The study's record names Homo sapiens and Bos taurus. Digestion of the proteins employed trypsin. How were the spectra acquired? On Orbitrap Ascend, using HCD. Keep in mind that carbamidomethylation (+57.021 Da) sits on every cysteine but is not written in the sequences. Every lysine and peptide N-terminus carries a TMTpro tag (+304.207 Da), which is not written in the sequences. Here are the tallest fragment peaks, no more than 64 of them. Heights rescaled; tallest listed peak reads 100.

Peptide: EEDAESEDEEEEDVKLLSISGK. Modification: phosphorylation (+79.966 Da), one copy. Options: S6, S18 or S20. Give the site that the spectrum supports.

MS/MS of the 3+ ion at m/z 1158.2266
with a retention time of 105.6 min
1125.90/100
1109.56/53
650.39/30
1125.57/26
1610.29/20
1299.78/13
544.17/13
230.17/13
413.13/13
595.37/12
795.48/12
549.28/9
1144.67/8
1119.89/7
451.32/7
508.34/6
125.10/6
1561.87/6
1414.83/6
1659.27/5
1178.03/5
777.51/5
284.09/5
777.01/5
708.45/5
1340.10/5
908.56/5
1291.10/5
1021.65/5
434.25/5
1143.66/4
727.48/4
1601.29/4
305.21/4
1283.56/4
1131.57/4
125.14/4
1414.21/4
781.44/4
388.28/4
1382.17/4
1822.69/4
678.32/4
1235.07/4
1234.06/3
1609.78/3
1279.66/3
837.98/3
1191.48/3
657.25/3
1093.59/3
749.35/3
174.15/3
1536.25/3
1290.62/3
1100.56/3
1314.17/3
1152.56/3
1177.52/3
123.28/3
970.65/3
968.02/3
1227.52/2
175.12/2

The signal assigned to y9^2+ at 777.01, y5 at 795.48 and y6 at 908.56 is compatible with S6 and not with S18. S6, not S20, is consistent with y3 at 595.37, y9^2+ at 777.01 and y5 at 795.48. Result: site S6, EEDAES[+79.9663]EDEEEEDVKLLSISGK.

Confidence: 98%
Explained peaks:
1125.90 → prec-H3PO4^3+ iso1
1125.57 → prec-H3PO4^3+
595.37 → y3
795.48 → y5
451.32 → y1
508.34 → y2
1178.03 → b15-H3PO4^2+ iso1
777.51 → y9^2+ iso1
777.01 → y9^2+
708.45 → y4
908.56 → y6
1021.65 → y7
434.25 → b1
727.48 → y8^2+
305.21 → cleaved tag
1822.69 → b13-H3PO4
678.32 → b3
1234.06 → b16-H3PO4^2+
1191.48 → b8-H3PO4
749.35 → b4
1177.52 → b15-H3PO4^2+